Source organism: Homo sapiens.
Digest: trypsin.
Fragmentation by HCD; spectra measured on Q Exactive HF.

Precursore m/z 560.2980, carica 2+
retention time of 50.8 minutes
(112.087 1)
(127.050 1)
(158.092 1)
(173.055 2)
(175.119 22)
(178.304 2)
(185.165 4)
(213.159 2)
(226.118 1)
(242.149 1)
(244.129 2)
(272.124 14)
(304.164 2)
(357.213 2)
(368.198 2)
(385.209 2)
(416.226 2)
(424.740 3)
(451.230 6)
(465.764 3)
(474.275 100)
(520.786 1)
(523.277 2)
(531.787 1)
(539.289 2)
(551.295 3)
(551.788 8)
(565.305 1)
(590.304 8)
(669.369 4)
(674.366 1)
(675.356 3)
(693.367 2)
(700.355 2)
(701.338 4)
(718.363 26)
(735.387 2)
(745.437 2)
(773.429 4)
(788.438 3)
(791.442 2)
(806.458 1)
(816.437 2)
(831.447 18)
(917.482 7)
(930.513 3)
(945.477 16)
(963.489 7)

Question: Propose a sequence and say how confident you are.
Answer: GDVIQRFER
ID confidence: almost certain

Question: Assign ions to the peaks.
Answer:
- 474.275: y7^2
- 718.363: y5-17
- 175.119: y1
- 831.447: y6-17
- 945.477: b8
- 272.124: b3
- 551.788: precursor-17^2
- 590.304: y4-17
- 917.482: a8
- 451.230: y3
- 669.369: b6
- 185.165: int(VI-28)
- 424.740: y6^2
- 788.438: a7
- 465.764: y7-17^2
- 930.513: y7-17
- 551.295: precursor-18^2
- 816.437: b7
- 385.209: b4
- 416.226: y6-17^2
- 523.277: y8-17^2
- 304.164: y2
- 244.129: a3
- 368.198: y5^2
- 173.055: b2
- 357.213: a4
- 735.387: y5
- 213.159: int(VI)
- 158.092: y1-17
- 242.149: int(IQ)
- 531.787: y8^2
- 112.087: immonium R-17

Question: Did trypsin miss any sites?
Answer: Missed cleavages: 1; C-terminal to R6.

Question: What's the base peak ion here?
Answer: The ion y7^2 gives the peak at m/z 474.275; it corresponds to the last 7 residues (VIQRFER), charge 2+.